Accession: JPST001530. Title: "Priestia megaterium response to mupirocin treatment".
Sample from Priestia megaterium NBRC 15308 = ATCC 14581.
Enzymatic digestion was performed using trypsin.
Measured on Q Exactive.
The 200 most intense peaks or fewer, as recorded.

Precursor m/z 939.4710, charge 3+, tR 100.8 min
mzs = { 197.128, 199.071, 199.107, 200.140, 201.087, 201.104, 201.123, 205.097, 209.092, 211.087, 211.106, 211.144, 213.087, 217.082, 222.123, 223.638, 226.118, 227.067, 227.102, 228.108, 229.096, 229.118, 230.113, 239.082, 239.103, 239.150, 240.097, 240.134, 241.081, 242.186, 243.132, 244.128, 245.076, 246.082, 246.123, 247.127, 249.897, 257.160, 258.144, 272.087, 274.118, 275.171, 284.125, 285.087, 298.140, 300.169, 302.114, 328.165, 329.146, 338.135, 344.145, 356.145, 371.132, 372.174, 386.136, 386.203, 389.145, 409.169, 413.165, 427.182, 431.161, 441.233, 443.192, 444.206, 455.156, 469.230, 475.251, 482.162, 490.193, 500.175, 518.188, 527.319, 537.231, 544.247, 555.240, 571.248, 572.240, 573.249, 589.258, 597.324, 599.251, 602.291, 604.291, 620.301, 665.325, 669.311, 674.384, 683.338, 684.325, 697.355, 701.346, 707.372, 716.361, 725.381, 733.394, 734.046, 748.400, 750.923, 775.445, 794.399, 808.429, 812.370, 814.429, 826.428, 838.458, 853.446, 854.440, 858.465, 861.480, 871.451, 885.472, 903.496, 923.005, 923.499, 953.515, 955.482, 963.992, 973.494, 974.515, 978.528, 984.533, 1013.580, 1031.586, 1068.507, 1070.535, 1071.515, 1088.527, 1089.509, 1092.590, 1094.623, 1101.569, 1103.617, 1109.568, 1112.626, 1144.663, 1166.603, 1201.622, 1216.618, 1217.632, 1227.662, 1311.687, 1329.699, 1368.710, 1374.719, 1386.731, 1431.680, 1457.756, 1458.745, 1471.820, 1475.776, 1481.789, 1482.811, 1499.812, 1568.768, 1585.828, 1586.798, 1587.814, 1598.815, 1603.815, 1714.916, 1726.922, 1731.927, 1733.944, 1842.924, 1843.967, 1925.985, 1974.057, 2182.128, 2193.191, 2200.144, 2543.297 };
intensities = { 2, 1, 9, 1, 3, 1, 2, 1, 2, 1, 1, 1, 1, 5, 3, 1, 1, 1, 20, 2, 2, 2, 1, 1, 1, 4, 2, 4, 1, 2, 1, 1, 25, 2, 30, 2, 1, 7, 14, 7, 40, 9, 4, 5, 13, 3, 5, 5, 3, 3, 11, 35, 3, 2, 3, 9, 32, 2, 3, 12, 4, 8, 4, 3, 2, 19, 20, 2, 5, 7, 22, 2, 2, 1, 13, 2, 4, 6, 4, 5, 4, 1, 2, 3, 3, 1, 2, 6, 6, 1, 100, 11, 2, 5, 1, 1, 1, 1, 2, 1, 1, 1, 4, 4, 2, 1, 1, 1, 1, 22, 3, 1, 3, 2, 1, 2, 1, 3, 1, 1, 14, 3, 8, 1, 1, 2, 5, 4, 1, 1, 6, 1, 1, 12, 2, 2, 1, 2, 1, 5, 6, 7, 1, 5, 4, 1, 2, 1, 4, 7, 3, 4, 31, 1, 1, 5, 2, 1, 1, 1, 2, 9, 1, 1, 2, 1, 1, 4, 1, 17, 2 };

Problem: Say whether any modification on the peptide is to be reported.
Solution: None.

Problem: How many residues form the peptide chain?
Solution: It has 24 residues.

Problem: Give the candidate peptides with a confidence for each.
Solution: SWDEVPEEIKQTFDKLGIPEAEQK (99%)

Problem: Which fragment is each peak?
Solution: 275.171 is y(2) +QK; 475.251 is y(4) +AE; 604.291 is y(5) +E; 701.346 is y(6) +P; 814.429 is y(7) +I; 871.451 is y(8) +G; 984.533 is y(9) +L; 1112.626 is y(10) +K; 1227.662 is y(11) +D; 1374.719 is y(12) +F; 1475.776 is y(13) +T; 1603.815 is y(14) +Q; 1731.927 is y(15) +K; 923.005 is y(16)++ +I; 1974.057 is y(17) +E; 2200.144 is y(19) +PE; 2543.297 is y(22) +DEV; 274.118 is b(2) +SW; 389.145 is b(3) +D; 518.188 is b(4) +E; 257.160 is y(2)-H2O; 258.144 is y(2)-NH3; 386.203 is y(3)-H2O; 683.338 is y(6)-H2O; 684.325 is y(6)-NH3; 853.446 is y(8)-H2O; 1094.623 is y(10)-H2O; 1457.756 is y(13)-H2O; 1585.828 is y(14)-H2O; 1586.798 is y(14)-NH3; 1714.916 is y(15)-NH3; 978.528 is y(17)-H2O++; 2182.128 is y(19)-H2O; 371.132 is b(3)-H2O; 500.175 is b(4)-H2O; 599.251 is b(5)-H2O; 246.123 is a(2); 490.193 is a(4); 197.128 is internal-VP; 199.107 is internal-PE-CO; 201.087 is internal-EA; 201.123 is internal-EV-CO; 209.092 is internal-PE-H2O; 211.106 is internal-EV-H2O; 211.144 is internal-IP; 217.082 is internal-DE-CO; 227.067 is internal-DE-H2O; 227.102 is internal-PE; 229.118 is internal-EV; 230.113 is internal-QT; 242.186 is internal-IK; 243.132 is internal-EI; 244.128 is internal-DK; 245.076 is internal-DE; 298.140 is internal-PEA; 302.114 is internal-WD; 329.146 is internal-AEQ; 338.135 is internal-PEE-H2O; 344.145 is internal-DEV; 356.145 is internal-PEE; 372.174 is internal-EEI; 427.182 is internal-PEAE; 469.230 is internal-PEEI; 555.240 is internal-PEAEQ; 597.324 is internal-PEEIK; 725.381 is internal-PEEIKQ; 228.108 is internal-PE 13C; 246.082 is internal-DE 13C; 247.127 is a(2) 13C; 923.499 is y(16)++ 13C; 1587.814 is y(14)-NH3 13C

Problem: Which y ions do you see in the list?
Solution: y2, y4, y5, y6, y7, y8, y9, y10, y11, y12, y13, y14, y15, y16, y17, y19 and y22.

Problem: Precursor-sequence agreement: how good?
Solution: With a calculated m/z of 939.4711, the error comes to -0.2 ppm.

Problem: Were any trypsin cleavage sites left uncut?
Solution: The sequence shows 2: after K10 and K15.